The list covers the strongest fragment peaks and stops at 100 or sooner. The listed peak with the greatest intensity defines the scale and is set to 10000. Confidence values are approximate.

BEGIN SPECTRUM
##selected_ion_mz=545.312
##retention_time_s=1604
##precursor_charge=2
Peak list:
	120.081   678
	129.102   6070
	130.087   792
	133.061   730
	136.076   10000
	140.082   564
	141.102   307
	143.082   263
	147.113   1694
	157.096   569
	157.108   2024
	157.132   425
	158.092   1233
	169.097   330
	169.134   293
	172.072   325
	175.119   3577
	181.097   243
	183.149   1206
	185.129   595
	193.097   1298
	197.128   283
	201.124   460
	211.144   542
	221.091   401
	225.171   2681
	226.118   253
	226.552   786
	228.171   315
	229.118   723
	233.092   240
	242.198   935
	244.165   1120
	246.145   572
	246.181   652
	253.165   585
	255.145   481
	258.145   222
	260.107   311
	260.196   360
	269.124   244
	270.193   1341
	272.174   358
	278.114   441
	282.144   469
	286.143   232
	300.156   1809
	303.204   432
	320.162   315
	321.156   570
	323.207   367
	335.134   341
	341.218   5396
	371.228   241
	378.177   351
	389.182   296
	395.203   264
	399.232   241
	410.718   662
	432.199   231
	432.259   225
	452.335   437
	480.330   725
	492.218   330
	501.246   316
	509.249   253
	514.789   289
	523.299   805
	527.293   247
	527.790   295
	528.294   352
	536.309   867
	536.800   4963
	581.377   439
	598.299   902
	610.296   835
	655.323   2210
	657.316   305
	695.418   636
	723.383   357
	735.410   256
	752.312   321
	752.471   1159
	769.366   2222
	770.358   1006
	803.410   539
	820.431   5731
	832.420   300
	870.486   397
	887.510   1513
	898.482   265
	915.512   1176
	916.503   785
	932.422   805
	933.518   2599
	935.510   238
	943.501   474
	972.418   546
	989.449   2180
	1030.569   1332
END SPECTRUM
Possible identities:
1. RLPITNGYR (confidence 99%)
Elemental formula: C48H80N16O13; Matched intensity: 48%; Cleavages seen: 7 of 8; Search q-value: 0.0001; From protein: Glutamine-dependent NAD(+) synthetase (nadE, H9UAS8); Protein's organism: Fervidobacterium pennivorans; Order not fixed by the main ion series: G7-Y8
Fragment annotation:
| m/z | ion |
|---|---|
| 175.119 | y1 +R |
| 395.203 | y3 +GY |
| 509.249 | y4 +N |
| 610.296 | y5 +T |
| 723.383 | y6 +I |
| 820.431 | y7 +P |
| 410.718 | y7++ |
| 933.518 | y8 +L |
| 270.193 | b2 +RL |
| 480.330 | b4 +PI |
| 581.377 | b5 +T |
| 695.418 | b6 +N |
| 915.512 | b8 +GY |
| 157.108 | y1-H2O |
| 158.092 | y1-NH3 |
| 321.156 | y2-NH3 |
| 378.177 | y3-NH3 |
| 492.218 | y4-NH3 |
| 803.410 | y7-NH3 |
| 253.165 | b2-NH3 |
| 735.410 | b7-NH3 |
| 898.482 | b8-NH3 |
| 242.198 | a2 |
| 452.335 | a4 |
| 887.510 | a8 |
| 536.309 | parent-H2O++ |
| 536.800 | parent-NH3++ |
| 172.072 | internal-NG |
| 183.149 | internal-LP-CO |
| 193.097 | internal-GY-CO |
| 211.144 | internal-LP |
| 221.091 | internal-GY |
| 335.134 | internal-NGY |
| 136.076 | Imm-Y |
Probable second peptide in the scan: VGYNGPC(cam)PPK [z=2] - y1 147.113, b2 157.096, y2 244.165, b3 320.162, y3 341.218, y4 501.246, y5 598.299, y6 655.323, y7 769.366, y9 989.449

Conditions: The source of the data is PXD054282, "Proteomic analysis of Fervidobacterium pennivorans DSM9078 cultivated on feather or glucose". Sample organism: Fervidobacterium pennivorans DSM 9078. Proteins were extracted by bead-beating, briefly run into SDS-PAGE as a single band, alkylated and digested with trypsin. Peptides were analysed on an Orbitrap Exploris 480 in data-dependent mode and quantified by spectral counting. Conditions of this sample: strain: DSM 9078; genome: CP003260. Peptides were produced with trypsin as the protease. Instrument used: Orbitrap Exploris 480.